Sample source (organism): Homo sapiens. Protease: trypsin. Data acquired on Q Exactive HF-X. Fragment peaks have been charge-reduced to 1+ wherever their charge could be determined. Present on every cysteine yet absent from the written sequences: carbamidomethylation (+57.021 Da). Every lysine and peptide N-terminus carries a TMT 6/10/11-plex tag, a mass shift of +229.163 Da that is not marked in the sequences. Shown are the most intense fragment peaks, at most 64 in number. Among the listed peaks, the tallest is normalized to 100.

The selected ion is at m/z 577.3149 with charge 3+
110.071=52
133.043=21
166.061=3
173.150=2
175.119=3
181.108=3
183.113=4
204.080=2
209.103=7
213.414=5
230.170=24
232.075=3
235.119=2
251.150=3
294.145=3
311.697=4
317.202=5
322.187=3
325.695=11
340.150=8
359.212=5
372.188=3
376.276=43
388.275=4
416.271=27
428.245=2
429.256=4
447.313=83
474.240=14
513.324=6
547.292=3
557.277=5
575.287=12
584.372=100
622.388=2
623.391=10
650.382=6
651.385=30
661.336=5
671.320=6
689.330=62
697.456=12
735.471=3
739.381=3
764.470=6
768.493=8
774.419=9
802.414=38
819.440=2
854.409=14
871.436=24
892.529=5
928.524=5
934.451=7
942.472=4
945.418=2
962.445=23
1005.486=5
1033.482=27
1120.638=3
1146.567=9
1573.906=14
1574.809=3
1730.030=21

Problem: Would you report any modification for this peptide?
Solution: Modifications to report: none.

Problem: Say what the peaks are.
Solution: y1 = 376.276 | y2 = 447.313 | y3 = 584.372 | y4 = 697.456 | y5 = 768.493 | y6 = 928.524 | b1 = 359.212 | b2 = 474.240 | b3 = 575.287 | b4 = 689.330 | b5 = 802.414 | b6 = 962.445 | b7 = 1033.482 | b8 = 1146.567 | b3-H2O = 557.277 | b4-H2O = 671.320 | b6-NH3 = 945.418 | a3 = 547.292 | a4 = 661.336 | a5 = 774.419 | a6 = 934.451 | a7 = 1005.486 | internal HA-CO = 181.108 | internal CA-CO = 204.080 | internal HA = 209.103 | internal CA = 232.075 | internal IH = 251.150 | internal AIH = 322.187 | Imm-H = 110.071 | Imm-C(cam) = 133.043 | whole tag = 230.170

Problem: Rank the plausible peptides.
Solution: EDTNLCAIHAK, firm, 99%

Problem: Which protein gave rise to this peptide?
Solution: Histone H3.3 (H3-3A, P84243), residues 106 to 116 (not unique: other genes encoding it, 4).

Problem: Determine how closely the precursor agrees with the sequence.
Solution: Calculated m/z 577.3151 implies an error of -0.3 ppm.

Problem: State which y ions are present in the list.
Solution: y1, y2, y3, y4, y5 and y6.

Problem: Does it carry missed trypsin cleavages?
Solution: None were missed.